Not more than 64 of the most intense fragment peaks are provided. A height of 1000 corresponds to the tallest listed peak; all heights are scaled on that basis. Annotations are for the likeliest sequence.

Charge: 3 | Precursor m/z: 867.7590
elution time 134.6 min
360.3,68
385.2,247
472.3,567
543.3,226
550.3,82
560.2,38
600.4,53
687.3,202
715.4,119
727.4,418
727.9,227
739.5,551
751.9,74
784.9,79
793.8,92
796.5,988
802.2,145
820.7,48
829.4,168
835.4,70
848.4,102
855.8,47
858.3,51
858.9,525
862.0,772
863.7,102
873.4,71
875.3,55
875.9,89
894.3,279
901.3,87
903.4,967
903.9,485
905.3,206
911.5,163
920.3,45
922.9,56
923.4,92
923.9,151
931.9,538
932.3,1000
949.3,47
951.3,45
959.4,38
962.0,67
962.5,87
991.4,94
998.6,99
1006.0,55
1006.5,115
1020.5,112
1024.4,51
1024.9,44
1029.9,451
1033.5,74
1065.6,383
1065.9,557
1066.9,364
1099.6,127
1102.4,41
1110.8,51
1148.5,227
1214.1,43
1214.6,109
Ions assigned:
385.2	y(3)
472.3	y(4)
543.3	y(5)
739.5	y(7)
796.5	y(8)
998.6	y(10)
1099.6	y(11)
550.3	y(11)^2
727.4	y(14)^2
784.9	y(15)^2
959.4	y(18)^2
962.5	b(8)
1033.5	b(9)
1148.5	b(10)
751.9	b(13)^2
802.2	b(14)^2
903.4	b(16)^2
932.3	b(17)^2
1029.9	b(19)^2
1065.9	b(20)^2
1214.1	b(23)^2
858.9	b(15)-18^2
894.3	y(17)^2 or b(16)-18^2
862.0	precursor-18^3
Candidate: KPVTEEMFADPEQTMAGPVASPLR
ID confidence: 0.99
Not ruled out: none found
Molecular formula: C113H181N29O37S2; Calculated monoisotopic mass: 2600.2615 Da; Bonds covered: 12 of 23; Source protein: propanoyl-CoA C-acyltransferase (dsmv_3735, S7VE61); Protein positions: 184-207; Species: Desulfococcus multivorans; Precursor neutral mass: 2600.255 Da; Order taken from the database: K1-E6, M7-F8, P11-Q13, M15-A16, P18-V19, P22-L23

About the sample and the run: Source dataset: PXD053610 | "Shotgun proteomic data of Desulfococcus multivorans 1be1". Sample species: Desulfococcus multivorans DSM 2059. Proteogenomic study of how Desulfobacteraceae sulfate-reducing bacteria achieve nutritional versatility. Desulfococcus multivorans 1be1 was grown on many single substrates (17 conditions), and whole-cell soluble proteomes from three biological replicates per substrate were profiled by shotgun LC-MS/MS to find substrate-specific and constitutive proteins. Experimental condition: strain: 1be1 (DSM 2059); material: cells; extract: whole-cell lysate, tryptic digest (soluble proteins, shotgun). Protease: trypsin. Spectrometer: Bruker Daltonics amaZon series. Fragment tolerance: 0.5 m/z.